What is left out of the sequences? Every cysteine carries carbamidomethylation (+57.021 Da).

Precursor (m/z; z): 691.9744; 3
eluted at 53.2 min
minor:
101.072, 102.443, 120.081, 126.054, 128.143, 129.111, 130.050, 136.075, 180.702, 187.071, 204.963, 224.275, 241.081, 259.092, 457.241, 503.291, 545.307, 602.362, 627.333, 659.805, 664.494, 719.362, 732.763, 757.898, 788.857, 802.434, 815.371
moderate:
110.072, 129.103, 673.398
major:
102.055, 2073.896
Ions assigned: 101.072: imm(Q); 102.055: imm(E); 129.103: y1-H2O; 129.111: imm(R); 241.081: b2; 457.241: y8-H2O++; 503.291: y4; 602.362: y5; 659.805: y11++; 673.398: y6; 788.857: y13++; 802.434: y7; 2073.896: prec
Match: [-17.0265]-QEEKEEEEEEEAVAREK, 90%
Elemental formula: C84H132N22O39; Explained intensity: 74%; Bond coverage: 7 of 16; Organism: Mus musculus; Neutral mass: 2072.901 Da

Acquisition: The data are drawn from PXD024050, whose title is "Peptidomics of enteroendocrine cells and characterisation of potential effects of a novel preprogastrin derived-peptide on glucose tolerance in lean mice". Organism of origin: Mus musculus. The samples were not digested with a protease. Instrument | Q Exactive.